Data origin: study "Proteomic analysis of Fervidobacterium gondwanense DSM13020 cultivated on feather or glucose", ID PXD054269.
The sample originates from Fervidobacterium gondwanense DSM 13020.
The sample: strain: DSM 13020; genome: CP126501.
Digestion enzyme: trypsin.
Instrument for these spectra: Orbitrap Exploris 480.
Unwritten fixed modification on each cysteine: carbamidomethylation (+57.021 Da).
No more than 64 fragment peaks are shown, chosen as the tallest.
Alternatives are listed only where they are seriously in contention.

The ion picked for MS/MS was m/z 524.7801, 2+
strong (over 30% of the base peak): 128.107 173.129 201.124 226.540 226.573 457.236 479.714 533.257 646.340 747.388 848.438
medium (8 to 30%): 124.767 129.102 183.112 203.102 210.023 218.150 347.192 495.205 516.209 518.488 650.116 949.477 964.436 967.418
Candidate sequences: {"VTTTLGEEAK": "99%"}
Modifications: none
Formula: C44H77N11O18
Precursor mass error: +0.8 ppm
Backbone bonds with an ion: 7 of 9
Taxon: Fervidobacterium gondwanense
Observed mass: 1047.546 Da
Order not shown by the fragments: G6-E7, A9-K10
Explained peaks:
218.15 → y2
347.19 → y3
533.26 → y5
646.34 → y6
747.39 → y7
848.44 → y8
949.48 → y9
201.12 → b2
129.10 → y1-H2O
183.11 → b2-H2O
173.13 → a2
203.10 → internal-TT